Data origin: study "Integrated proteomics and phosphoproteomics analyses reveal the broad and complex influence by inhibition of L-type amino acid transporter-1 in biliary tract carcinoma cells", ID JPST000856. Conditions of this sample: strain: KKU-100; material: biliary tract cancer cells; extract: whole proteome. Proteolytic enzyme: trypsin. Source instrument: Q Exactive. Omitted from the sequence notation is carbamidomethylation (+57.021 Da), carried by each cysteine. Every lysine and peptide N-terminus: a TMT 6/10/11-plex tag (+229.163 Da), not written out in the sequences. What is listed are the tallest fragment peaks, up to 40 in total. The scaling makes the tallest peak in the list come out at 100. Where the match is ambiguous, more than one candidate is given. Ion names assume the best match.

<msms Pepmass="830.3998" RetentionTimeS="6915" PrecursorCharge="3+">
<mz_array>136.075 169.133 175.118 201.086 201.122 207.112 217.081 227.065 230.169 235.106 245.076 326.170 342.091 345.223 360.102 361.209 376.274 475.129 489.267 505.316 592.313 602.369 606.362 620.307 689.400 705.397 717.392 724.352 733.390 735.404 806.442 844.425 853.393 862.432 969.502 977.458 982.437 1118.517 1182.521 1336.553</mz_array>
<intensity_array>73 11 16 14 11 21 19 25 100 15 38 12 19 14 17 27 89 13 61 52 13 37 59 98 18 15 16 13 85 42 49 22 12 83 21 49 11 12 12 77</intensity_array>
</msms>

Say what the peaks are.
376.274 y1, 505.316 y2, 606.362 y3, 735.404 y4, 806.442 y5, 969.502 y6, 361.209 b1, 489.267 b2, 620.307 b3, 733.390 b4, 862.432 b5, 977.458 b6, 1336.553 b9, 717.392 y4-H2O, 844.425 b5-H2O, 592.313 a3, 705.397 a4, 201.086 int. AE, 207.112 int. AY-CO, 217.081 int. ED-CO, 227.065 int. ED-H2O, 235.106 int. AY, 245.076 int. ED, 342.091 int. DED-H2O, 360.102 int. DED, 475.129 int. DEDD, 136.075 imm. Y, 230.169 cleaved tag

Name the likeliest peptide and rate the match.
{"MQMLEDEDDLAYAETEK": "high"}

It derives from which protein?
Cytoplasmic dynein 1 heavy chain 1 (DYNC1H1, Q14204), residues 4346 to 4362.

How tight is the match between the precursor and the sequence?
Calculated m/z: 830.3991; error: +0.8 ppm.

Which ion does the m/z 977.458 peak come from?
The m/z 977.458 peak is b6, meaning the first 6 residues (MQMLED), charge 1+.